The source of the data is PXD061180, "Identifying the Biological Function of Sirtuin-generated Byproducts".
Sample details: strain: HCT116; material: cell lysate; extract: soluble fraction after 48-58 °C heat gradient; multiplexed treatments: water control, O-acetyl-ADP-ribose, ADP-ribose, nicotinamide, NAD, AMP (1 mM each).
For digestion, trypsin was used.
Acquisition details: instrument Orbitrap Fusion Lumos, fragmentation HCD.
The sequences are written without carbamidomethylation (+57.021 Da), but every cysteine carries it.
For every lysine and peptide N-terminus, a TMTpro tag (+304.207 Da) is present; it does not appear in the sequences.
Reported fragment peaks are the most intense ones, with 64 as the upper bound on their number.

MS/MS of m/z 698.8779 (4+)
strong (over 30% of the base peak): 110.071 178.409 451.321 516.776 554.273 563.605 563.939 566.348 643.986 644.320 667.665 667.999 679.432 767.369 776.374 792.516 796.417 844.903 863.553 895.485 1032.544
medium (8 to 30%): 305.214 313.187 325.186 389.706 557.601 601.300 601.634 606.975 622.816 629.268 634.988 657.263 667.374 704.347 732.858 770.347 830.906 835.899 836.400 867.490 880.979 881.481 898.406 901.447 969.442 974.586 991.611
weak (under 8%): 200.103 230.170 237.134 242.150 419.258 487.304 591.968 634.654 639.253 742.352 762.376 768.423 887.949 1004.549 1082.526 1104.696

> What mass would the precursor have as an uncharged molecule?
2791.482 Da; that is (m/z − 1.00728) times 4.

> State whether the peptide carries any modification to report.
No, none.

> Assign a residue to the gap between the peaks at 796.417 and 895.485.
The separation is 99.068, consistent with valine (V) at residue mass 99.068.

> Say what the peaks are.
451.32 (y_1) | 566.35 (y_2) | 679.43 (y_3) | 792.52 (y_4) | 863.55 (y_5) | 991.61 (y_6) | 1104.70 (y_7) | 880.98 (y_13(2+)) | 419.26 (b_1) | 667.37 (b_3) | 796.42 (b_4) | 895.49 (b_5) | 1032.54 (b_6) | 516.78 (b_6(2+)) | 622.82 (b_8(2+)) | 704.35 (b_9(2+)) | 732.86 (b_10(2+)) | 776.37 (b_11(2+)) | 844.90 (b_12(2+)) | 563.61 (b_12(3+)) | 901.45 (b_13(2+)) | 601.30 (b_13(3+)) | 643.99 (b_14(3+)) | 667.67 (b_15(3+)) | 974.59 (y_6-NH3) | 487.30 (y_6-H2O(2+)) | 767.37 (b_11-H2O(2+)) | 835.90 (b_12-H2O(2+)) | 768.42 (a_4) | 867.49 (a_5) | 1004.55 (a_6) | 200.10 (internal QA) | 237.13 (internal VH) | 242.15 (internal IQ) | 313.19 (internal IQA) | 657.26 (internal PDYGSH) | 110.07 (Imm-H) | 305.21 (cleaved tag) | 563.94 (b_12(3+)+i) | 601.63 (b_13(3+)+i) | 644.32 (b_14(3+)+i) | 668.00 (b_15(3+)+i) | 836.40 (b_12-H2O(2+)+i) | 881.48 (y_13(2+)+i)

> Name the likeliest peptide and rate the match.
NFTEVHPDYGSHIQALLDK
Confidence: 0.99

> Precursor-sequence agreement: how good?
Error +1.2 ppm vs. calculated m/z 698.8770.

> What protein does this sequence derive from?
Catalase (CAT, P04040), residues 481 to 499.